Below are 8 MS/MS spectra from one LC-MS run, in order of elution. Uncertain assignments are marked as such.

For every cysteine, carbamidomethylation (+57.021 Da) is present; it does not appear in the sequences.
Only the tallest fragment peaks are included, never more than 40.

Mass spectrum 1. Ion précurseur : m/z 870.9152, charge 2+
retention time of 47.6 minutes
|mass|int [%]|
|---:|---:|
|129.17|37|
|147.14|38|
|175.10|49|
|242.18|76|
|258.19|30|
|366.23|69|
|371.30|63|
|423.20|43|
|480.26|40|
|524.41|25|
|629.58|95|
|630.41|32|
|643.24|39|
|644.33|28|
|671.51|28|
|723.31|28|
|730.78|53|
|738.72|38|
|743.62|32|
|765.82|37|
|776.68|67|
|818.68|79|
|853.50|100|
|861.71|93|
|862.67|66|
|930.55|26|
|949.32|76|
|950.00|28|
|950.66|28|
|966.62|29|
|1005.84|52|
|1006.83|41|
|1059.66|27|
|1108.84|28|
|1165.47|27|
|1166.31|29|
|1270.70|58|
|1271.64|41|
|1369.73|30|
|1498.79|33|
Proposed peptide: LQEVGSCLSLETM[+15.9949]EK at M+1
Reliability: 99%
Could also be: n/a
Peak annotations: 129.17 (y1-H2O+) | 147.14 (y1+) | 242.18 (b2+) | 258.19 (y2-H2O+) | 371.30 (b3+) | 423.20 (y3+) | 524.41 (y4+) | 853.50 (y7+) | 861.71 (precursor-H2O++) | 966.62 (y8+) | 1059.66 (a10+) | 1270.70 (y11+) | 1271.64 (y11+ isotope) | 1369.73 (y12+) | 1498.79 (y13+)

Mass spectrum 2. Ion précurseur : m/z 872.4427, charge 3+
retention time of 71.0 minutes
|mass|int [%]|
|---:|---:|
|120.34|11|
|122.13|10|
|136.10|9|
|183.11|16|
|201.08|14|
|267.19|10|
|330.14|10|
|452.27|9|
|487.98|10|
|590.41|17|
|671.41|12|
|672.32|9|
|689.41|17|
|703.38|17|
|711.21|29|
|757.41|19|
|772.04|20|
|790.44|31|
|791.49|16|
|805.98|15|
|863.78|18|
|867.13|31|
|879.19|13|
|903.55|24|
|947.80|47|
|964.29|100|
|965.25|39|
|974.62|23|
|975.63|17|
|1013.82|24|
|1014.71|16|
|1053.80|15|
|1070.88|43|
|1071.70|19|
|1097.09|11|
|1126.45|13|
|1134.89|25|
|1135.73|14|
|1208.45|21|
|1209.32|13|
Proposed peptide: [+42.0106]-ASFQNVGLDRPSDLVALSGGHTFGK
Reliability: 80%
Could also be: n/a
Peak annotations: 183.11 (b2-H2O+) | 201.08 (b2+) | 330.14 (b3-H2O+) | 452.27 (y4+) | 487.98 (y10++ or b9++) | 590.41 (b5+) | 671.41 (b6-H2O+) | 689.41 (b6+) | 703.38 (y7+) | 772.04 (b14++) | 790.44 (y8+) | 791.49 (y8+ isotope) | 805.98 (y23+++) | 879.19 (y17++) | 903.55 (y9+) | 964.29 (y19++) | 974.62 (y10+) | 975.63 (y10+ isotope) | 1013.82 (y20++) | 1070.88 (y21++) | 1134.89 (y22++) | 1208.45 (y23++)

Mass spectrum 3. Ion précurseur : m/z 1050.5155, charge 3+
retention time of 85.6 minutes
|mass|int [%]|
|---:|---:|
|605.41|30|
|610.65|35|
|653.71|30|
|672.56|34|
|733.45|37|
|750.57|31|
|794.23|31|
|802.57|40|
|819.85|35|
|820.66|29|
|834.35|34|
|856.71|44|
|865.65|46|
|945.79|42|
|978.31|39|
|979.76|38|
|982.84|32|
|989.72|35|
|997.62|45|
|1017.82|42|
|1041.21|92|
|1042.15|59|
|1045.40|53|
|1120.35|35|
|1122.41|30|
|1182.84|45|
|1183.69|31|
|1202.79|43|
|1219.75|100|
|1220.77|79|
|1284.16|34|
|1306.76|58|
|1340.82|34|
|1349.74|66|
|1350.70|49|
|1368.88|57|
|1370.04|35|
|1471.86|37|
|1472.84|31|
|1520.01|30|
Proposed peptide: TLETAFGHCAPVTCLALSPDNNFLVTGSR at M+1
Reliability: 85%
Could also be: n/a
Peak annotations: 802.57 (y15++) | 865.65 (b16++) | 982.84 (y18++) | 1219.75 (y11+) | 1220.77 (y11+ isotope) | 1306.76 (y12+)

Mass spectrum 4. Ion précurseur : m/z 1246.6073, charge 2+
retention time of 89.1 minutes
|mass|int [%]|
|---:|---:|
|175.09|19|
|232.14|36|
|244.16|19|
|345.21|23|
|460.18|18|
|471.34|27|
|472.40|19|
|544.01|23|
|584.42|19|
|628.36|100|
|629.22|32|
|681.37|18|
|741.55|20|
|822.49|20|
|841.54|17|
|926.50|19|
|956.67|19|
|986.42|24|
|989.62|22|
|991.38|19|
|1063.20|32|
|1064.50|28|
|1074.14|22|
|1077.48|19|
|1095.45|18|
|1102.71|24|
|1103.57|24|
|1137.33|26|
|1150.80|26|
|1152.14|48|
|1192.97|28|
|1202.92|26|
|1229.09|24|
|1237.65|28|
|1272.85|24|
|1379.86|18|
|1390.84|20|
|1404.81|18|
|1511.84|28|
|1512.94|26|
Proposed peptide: NLNEIIFM[+15.9949]NNGLNSCLPADIGR at M+1
Reliability: 85%
Could also be: NLNEIIFM[+15.9949]NN[+0.9840]GLNSCLPADIGR 10%
The extra dalton could be deamidation or an isotope peak.
Peak annotations under the best match: 175.09 (y1+) | 232.14 (y2+) | 345.21 (y3+) | 460.18 (y4+) | 471.34 (b4+) | 584.42 (b5+) | 628.36 (y6+) | 629.22 (y6+ isotope) | 741.55 (y7+) | 991.38 (b8+) | 1077.48 (a9+) | 1102.71 (y10+) | 1272.85 (y12+)

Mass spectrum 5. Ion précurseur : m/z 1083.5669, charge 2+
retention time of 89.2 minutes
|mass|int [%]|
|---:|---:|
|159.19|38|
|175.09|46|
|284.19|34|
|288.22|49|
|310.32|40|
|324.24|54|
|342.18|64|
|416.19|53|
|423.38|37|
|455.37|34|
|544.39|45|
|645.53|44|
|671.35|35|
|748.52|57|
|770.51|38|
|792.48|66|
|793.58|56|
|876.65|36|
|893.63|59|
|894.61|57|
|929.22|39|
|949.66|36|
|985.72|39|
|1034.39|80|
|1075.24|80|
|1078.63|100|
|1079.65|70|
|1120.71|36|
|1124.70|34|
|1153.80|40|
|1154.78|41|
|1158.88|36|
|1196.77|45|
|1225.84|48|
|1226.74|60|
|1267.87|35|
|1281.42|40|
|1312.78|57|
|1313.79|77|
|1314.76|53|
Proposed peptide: VPIICTGNDFSTLYAP[+15.9949]LIR
Reliability: 70%
Could also be: n/a
Peak annotations: 175.09 (y1+) | 288.22 (y2+) | 310.32 (b3+) | 423.38 (b4+) | 748.52 (y6+) | 792.48 (y14++) | 929.22 (y16++) | 985.72 (y17++) | 1034.39 (y18++) | 1196.77 (y10+)

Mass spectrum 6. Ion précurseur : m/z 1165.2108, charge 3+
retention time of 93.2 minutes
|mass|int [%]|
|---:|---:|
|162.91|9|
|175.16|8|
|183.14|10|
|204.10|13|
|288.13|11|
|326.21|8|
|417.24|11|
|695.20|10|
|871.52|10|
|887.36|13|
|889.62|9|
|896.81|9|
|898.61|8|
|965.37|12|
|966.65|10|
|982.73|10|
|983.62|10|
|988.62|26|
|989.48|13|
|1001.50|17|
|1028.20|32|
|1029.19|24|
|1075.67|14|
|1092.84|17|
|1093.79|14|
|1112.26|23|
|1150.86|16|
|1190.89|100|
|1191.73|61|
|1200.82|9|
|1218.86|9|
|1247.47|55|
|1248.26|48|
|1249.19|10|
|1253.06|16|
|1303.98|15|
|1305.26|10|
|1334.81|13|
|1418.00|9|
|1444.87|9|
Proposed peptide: TWELENNILPVEPTDSASDSIFHYDDASQAK at M+1
Reliability: 80%
Could also be: TWELENNILPVEPTDSASDSIFHYDDASQ[+0.9840]AK 5%
The extra dalton could be deamidation or an isotope peak.
Species: Arabidopsis thaliana
Peak annotations under the best match: 288.13 (b2+) | 417.24 (b3+) | 871.52 (y16++) | 887.36 (b7+) | 988.62 (y27+++) | 1028.20 (y19++) | 1092.84 (y20++) | 1190.89 (y22++) | 1247.47 (y23++) | 1303.98 (y24++) | 1418.00 (y26++)

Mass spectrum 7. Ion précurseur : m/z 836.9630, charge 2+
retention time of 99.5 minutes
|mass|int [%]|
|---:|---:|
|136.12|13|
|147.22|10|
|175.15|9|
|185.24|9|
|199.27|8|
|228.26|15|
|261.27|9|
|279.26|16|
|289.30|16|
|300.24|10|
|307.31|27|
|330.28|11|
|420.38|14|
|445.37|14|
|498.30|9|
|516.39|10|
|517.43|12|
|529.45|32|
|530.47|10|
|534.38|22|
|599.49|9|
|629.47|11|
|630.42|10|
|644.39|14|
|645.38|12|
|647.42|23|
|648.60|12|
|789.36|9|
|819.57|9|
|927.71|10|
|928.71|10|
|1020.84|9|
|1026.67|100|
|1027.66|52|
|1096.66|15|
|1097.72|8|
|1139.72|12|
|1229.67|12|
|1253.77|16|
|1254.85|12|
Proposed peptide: [+42.0106]-TYLNLPSDVVPATLK
Reliability: 30%
Could also be: n/a
Peak annotations: 136.12 (imm(Y)) | 147.22 (y1+) | 279.26 (a2+) | 289.30 (b2-H2O+) | 307.31 (b2+) | 420.38 (b3+) | 516.39 (b4-H2O+) | 517.43 (b4-NH3+) | 529.45 (y5+) | 530.47 (y5+ isotope) | 534.38 (b4+) | 629.47 (b5-H2O+) | 647.42 (b5+) | 648.60 (b5+ isotope) | 1026.67 (y10+) | 1027.66 (y10+ isotope) | 1139.72 (y11+) | 1253.77 (y12+) | 1254.85 (y12+ isotope)

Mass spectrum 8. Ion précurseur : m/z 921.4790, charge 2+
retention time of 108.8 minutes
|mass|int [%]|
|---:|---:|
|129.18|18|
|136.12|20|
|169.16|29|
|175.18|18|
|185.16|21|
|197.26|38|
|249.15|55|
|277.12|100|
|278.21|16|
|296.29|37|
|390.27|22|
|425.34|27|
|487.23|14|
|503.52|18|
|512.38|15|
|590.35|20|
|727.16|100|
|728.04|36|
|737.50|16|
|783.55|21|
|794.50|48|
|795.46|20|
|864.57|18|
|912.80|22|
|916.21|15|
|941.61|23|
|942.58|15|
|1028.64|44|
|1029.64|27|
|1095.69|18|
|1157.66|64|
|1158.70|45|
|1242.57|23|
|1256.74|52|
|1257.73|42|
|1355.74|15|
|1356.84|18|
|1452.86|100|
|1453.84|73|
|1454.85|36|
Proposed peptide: [+42.0106]-AYLPVVESFGFSSQLR
Reliability: 75%
Could also be: n/a
Peak annotations: 136.12 (imm(Y)) | 175.18 (y1+) | 249.15 (a2+) | 277.12 (b2+) | 390.27 (b3+) | 487.23 (b4+) | 503.52 (y4+) | 590.35 (y5+) | 727.16 (y13++) | 737.50 (y6+) | 783.55 (y14++) | 794.50 (y7+) | 795.46 (y7+ isotope) | 912.80 (precursor-H2O++) | 941.61 (y8+) | 942.58 (y8+ isotope) | 1028.64 (y9+) | 1029.64 (y9+ isotope) | 1157.66 (y10+) | 1158.70 (y10+ isotope) | 1256.74 (y11+) | 1257.73 (y11+ isotope) | 1355.74 (y12+) | 1452.86 (y13+) | 1453.84 (y13+ isotope)

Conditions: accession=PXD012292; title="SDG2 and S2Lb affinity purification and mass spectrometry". Species of origin: Arabidopsis thaliana. Affinity purification-mass spectrometry was used to identify proteins interacting with the Arabidopsis histone H3K4 methyltransferase SDG2 and the COMPASS-like subunit S2Lb. Immunoprecipitates from myc-SDG2 and S2Lb-GFP expressing seedlings were compared with wild-type seedling controls across biological replicates. Conditions of this sample: material: seedlings; time: 10 days old. Digestion: trypsin. Acquired on Orbitrap Fusion. MS2 resolution: low (0.5 m/z tolerance).